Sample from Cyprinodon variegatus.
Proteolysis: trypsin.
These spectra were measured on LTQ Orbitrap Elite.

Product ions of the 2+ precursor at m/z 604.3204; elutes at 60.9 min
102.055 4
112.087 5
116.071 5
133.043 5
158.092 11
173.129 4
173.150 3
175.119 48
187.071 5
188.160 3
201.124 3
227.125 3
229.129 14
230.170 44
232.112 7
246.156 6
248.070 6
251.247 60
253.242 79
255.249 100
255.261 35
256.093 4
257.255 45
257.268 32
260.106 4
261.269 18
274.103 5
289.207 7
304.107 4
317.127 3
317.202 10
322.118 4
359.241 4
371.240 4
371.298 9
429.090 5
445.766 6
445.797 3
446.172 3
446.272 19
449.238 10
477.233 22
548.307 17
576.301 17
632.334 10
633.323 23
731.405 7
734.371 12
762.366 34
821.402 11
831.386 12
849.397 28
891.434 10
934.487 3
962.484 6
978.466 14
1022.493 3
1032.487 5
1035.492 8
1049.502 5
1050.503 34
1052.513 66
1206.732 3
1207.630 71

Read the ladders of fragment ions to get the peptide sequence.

Neutral mass 1206.626 Da (precursor m/z 604.3204, 2+).

y ladder as read from the C-terminus, with water plus a proton (19.018) as the base:
y1 175.119: +156.101 = R
y2 246.156: +71.037 = A
y3 359.241: +113.085 = L/I
y4 446.272: +87.031 = S
y? 632.334: +186.062 = a gap that fits W, or A + D, or E + G (order open)
y? 731.405: +99.071 = V
y? 891.434: +160.029 = C(+57.02)
Going from the last y ion to the whole peptide (MH+): 316.20 = S with the terminal +229.16

b series read N-terminus first; origin at a proton (1.007):
b1 317.202: +316.195 = S with the terminal +229.16
b2 477.233: +160.031 = C(+57.02)
b3 576.301: +99.068 = V
b4 633.323: +57.022 = G
b5 762.366: +129.043 = E
b6 849.397: +87.031 = S
b7 962.484: +113.087 = L/I
MH+ - H2O - last b ion: 227.14 = a gap that fits A + R, or L/I + N, or Q + V (order open)

The peptide matched here is (tmt)-SC(cam)VGESLAR; its mass is calculated as 1206.623 Da. Telling L from I takes more than these masses.

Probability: 99%
Peak annotations: 1207.630 (parent), 175.119 (y1), 230.170 (intact tag), 762.366 (b5), 849.397 (b6), 633.323 (b4), 477.233 (b2), 446.272 (y4), 576.301 (b3), 548.307 (a3), 229.129 (y2-NH3), 734.371 (a5), 831.386 (b6-H2O), 158.092 (y1-NH3), 821.402 (a6), 317.202 (b1), 632.334 (y6), 449.238 (a2), 891.434 (y8), 731.405 (y7), 289.207 (a1), 962.484 (b7), 246.156 (y2), 274.103 (GES internal), 112.087 (imm(R-NH3)), 133.043 (imm(C(cam))), 256.093 (GES-H2O internal), 359.241 (y3), 102.055 (imm(E)), 934.487 (a7), 317.127 (C(cam)VG internal), 446.172 (C(cam)VGE internal)